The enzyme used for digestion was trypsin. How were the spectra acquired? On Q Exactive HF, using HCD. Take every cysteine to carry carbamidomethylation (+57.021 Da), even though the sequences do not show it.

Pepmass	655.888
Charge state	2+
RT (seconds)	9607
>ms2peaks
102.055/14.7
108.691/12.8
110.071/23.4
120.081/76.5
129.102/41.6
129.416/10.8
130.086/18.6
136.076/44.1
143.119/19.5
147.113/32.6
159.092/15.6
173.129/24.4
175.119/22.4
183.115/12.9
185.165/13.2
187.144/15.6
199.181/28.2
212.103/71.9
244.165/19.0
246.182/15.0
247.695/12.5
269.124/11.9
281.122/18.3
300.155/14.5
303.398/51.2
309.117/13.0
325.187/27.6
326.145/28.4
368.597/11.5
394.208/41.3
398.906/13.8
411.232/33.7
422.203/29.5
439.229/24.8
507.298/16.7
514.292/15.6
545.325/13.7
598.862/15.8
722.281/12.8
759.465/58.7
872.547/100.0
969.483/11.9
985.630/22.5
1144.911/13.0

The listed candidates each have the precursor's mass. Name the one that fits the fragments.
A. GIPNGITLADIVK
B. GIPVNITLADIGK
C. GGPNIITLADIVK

C - GGPNIITLADIVK. The matched b and y ions number 6 for A, 1 for B and 10 for C.

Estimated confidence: 99%
Interpreted peaks:
129.102: y1-H2O
130.086: y1-NH3
147.113: y1
212.103: b3
246.182: y2
269.124: internal GPN
300.155: internal LAD
309.117: b4-NH3
325.187: internal PNI
326.145: b4
411.232: a5
422.203: b5-NH3
439.229: b5
545.325: y5
598.862: y11²⁺
759.465: y7
872.547: y8
985.630: y9